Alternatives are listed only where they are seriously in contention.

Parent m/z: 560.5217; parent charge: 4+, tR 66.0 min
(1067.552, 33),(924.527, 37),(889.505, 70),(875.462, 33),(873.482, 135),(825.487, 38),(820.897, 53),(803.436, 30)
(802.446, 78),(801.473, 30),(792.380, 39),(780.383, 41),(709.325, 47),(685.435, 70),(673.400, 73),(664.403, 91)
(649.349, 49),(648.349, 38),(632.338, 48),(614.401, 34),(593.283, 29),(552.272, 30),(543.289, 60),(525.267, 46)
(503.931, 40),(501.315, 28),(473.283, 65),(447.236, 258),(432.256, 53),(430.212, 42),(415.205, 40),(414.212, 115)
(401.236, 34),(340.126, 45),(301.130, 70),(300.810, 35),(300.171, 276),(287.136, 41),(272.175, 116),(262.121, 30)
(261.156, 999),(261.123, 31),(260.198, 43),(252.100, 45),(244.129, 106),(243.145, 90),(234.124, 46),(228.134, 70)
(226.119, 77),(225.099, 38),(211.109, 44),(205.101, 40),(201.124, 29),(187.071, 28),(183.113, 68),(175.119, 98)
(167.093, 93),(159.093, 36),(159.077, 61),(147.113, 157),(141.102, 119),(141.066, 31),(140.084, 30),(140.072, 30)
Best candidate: LNFSHGSHEYH(cam)AESIANIR
Certainty: tentative, 60%
Other candidates: LNFSHGSH(cam)EYHAESIANIR (doubtful, 20%)
Ions assigned under the best match: y1 (175.12), b2-NH3 (211.11), b2 (228.13), y4 (473.28), y15+++ (593.28), y6 (673.40), y18+++ (709.33), y13++ (792.38), y7 (802.45), y14++ (820.90), y8 (873.48), y9 (1067.55)

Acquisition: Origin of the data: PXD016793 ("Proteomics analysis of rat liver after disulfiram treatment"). Sampled organism(s): Rattus norvegicus. Sample details: strain: Sprague-Dawley; material: liver; treatment: disulfiram; dose: 100 mg/kg body weight; medium: standard diet; time: 12 weeks. Digest: trypsin. Fragmentation: HCD; instrument: Q Exactive.